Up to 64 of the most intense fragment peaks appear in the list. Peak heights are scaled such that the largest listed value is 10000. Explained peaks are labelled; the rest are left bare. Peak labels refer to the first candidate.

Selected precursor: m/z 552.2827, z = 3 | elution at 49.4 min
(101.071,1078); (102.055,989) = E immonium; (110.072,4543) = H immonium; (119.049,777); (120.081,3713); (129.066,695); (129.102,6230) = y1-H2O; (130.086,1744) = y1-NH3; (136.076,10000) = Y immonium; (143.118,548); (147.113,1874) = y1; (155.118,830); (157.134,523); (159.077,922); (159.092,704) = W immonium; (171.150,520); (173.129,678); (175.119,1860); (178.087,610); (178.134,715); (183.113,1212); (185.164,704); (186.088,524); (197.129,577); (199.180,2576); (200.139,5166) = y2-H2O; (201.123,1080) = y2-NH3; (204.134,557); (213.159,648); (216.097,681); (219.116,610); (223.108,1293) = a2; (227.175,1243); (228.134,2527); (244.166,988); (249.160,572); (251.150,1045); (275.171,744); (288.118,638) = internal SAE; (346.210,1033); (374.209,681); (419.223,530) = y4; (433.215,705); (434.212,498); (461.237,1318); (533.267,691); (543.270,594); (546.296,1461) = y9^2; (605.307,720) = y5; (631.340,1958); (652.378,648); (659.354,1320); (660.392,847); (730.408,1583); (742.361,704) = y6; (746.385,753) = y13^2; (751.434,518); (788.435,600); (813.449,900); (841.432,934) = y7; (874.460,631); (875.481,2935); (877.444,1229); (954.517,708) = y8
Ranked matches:
1. YSAELHIVHWNSAK, probability 0.99
Mods: none
Precursor error: -0.0 ppm
Matched intensity: 46%
Species: Sus scrofa
Observed mass: 1653.826 Da
Order not fixed by the main ion series: S2-L5, N11-A13

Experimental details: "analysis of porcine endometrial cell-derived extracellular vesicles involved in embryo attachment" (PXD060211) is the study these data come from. Organism of origin: Sus scrofa domesticus. Sample details: strain: primary endometrial cells; material: extracellular vesicles from cell culture medium; medium: DMEM without fetal bovine serum. The peptides result from digestion with trypsin. The data come from Q Exactive.